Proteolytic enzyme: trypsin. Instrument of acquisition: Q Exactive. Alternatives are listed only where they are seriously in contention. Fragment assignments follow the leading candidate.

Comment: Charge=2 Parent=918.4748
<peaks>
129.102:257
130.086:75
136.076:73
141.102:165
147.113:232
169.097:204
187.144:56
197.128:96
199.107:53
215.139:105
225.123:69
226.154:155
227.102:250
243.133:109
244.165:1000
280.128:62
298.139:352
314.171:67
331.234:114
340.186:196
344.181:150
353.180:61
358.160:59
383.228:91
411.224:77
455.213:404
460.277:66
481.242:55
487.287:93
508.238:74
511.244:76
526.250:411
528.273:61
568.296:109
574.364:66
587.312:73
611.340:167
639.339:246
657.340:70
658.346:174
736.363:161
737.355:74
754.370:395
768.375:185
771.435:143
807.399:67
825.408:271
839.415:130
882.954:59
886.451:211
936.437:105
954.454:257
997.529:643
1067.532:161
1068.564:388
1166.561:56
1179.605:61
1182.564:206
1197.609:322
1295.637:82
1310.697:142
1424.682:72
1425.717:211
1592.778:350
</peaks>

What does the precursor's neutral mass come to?
1834.935 Da, obtained as 2 × (m/z − 1.00728).

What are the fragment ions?
y1-H2O = 129.102; y1-NH3 = 130.086; a2 = 141.102; y1 = 147.113; b2 = 169.097; int(PE-CO) = 199.107; int(EL-CO) = 215.139; int(EL-H2O) = 225.123; y2-H2O = 226.154; int(PE) = 227.102; int(EL) = 243.133; y2 = 244.165; b3-H2O = 280.128; b3 = 298.139; int(IEA) = 314.171; int(PEL) = 340.186; int(ELD) = 358.160; a4 = 383.228; b4 = 411.224; int(PELD) = 455.213; y4 = 487.287; b5-H2O = 508.238; b5 = 526.250; int(PELDI) = 568.296; a6 = 611.340; b6 = 639.339; b7 = 768.375; y7 = 771.435; b8 = 839.415; y16²⁺ = 882.954; y9 = 997.529; y10 = 1068.564; y11-H2O = 1179.605; y11 = 1197.609; y12 = 1310.697; y13 = 1425.717; b15 = 1592.778

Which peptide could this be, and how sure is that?
APELDIEAPEGNIKDPK
Estimated probability: 99%

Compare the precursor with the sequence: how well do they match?
The theoretical m/z is 918.4729, which gives an error of +2.1 ppm.